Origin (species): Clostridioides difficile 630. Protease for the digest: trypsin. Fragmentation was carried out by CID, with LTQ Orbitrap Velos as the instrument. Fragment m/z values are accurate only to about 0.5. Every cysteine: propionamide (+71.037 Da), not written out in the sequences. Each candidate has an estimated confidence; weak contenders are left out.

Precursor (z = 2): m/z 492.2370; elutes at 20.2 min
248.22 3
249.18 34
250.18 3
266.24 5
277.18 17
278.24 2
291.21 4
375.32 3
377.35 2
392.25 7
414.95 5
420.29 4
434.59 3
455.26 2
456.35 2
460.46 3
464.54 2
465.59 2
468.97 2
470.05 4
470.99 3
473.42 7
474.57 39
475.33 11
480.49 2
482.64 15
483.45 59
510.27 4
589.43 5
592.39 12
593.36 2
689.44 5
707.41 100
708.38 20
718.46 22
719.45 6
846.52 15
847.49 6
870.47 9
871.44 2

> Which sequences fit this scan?
LYDTAESGK
Conf.: 0.99

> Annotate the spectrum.
  707.41 y7
  483.45 p-H2O++
  249.18 a2
  708.38 y7 isotope
  277.18 b2
  592.39 y6
  870.47 y8
  392.25 b3
  689.44 y7-H2O
  291.21 y3
  420.29 y4
  871.44 y8 isotope
  593.36 y6 isotope

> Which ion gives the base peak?
The ion at m/z 707.41 is y7, corresponding to the last 7 residues (DTAESGK), charge 1+.

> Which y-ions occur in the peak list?
y3, y4, y6, y7 and y8.

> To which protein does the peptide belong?
tRNA modification GTPase MnmE (mnmE, Q181S7), residues 208 to 216.

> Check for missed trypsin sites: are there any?
None were missed.